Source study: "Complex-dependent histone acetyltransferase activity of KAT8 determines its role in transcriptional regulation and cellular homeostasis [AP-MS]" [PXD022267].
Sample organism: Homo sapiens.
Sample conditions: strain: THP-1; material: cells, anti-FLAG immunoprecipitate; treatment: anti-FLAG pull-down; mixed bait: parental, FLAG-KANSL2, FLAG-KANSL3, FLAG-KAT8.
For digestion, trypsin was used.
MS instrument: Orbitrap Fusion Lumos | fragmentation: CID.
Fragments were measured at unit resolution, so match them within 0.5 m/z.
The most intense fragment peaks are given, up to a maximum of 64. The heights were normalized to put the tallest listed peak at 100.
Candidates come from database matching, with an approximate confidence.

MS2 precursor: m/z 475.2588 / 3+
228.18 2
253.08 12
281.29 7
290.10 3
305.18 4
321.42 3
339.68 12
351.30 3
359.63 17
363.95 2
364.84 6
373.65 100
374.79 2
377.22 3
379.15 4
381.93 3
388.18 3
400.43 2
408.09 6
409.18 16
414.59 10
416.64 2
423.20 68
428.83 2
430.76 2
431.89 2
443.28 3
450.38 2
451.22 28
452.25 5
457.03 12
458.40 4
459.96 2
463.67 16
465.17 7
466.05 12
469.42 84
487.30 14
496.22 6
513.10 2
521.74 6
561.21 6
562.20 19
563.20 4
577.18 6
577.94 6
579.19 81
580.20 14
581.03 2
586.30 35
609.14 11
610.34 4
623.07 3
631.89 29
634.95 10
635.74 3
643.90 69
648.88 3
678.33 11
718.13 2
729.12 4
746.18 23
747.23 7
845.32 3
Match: HDEINHVQK(tmtpro)
Match confidence: 99%
Formula: C55[13C]7H99N17[15N]2O19
Theoretical neutral mass: 1422.7540 Da
Precursor error: +0.4 ppm
Cleavages seen: 8 of 8
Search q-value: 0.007
Taxon: Homo sapiens
Observed mass: 1422.755 Da
Residues whose order the peaks leave open: none
Assigned peaks: b6++ 373.65, precursor-H2O+++ 469.42, y2+ 579.19, y8++ 643.90, b7++ 423.20, y7++ 586.30, y1+ 451.22, b6+ 746.18, y2-NH3+ 562.20, y2+ M+1 580.20, b8++ 487.30, y3++ 339.68, b2+ 253.08, y3+ 678.33, b5+ 609.14, y8-H2O++ 634.95, b7-NH3++ or b7-H2O++ 414.59, b6+ M+1 747.23, y5++ 465.17, y2-H2O+ 561.21, y6++ 521.74, y1+ M+1 452.25, y2-NH3+ M+1 563.20, b7+ 845.32